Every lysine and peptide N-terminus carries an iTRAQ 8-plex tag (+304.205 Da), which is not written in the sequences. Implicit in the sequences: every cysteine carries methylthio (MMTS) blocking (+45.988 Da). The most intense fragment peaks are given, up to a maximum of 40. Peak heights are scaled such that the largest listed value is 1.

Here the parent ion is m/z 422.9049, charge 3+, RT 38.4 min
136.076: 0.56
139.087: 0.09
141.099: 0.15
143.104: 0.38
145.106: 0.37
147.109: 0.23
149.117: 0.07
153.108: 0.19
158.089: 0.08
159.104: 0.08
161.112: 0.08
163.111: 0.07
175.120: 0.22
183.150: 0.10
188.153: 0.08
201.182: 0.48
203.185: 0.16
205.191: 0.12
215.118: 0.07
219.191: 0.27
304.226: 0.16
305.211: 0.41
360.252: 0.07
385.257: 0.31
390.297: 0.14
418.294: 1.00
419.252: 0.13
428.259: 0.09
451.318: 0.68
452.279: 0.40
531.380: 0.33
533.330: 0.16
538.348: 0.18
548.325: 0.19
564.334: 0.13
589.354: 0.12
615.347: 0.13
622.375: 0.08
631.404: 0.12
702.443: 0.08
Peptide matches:
1. LDADYPLR	very strong
Modifications: only the fixed ones; Calculated mass: 1265.6923 Da; Explained intensity: 34%; Bond coverage: 5 of 7; Protein: Density-regulated protein (DENR, O43583); Location: 23-30; Organism: Homo sapiens; Observed mass: 1265.693 Da; Order taken from the database: A3-D4, P6-L7
Identified fragments: 175.120 is y(1), 385.257 is y(3), 548.325 is y(4), 418.294 is b(1), 533.330 is b(2), 390.297 is a(1), 136.076 is Imm-Y, 305.211 is cleaved tag

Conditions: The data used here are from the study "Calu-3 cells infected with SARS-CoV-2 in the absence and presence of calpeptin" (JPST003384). This sample is of Homo sapiens origin. Sample conditions: strain: Calu-3; material: cells. The proteins were cleaved with trypsin. The mass spectrometer was TripleTOF 5600.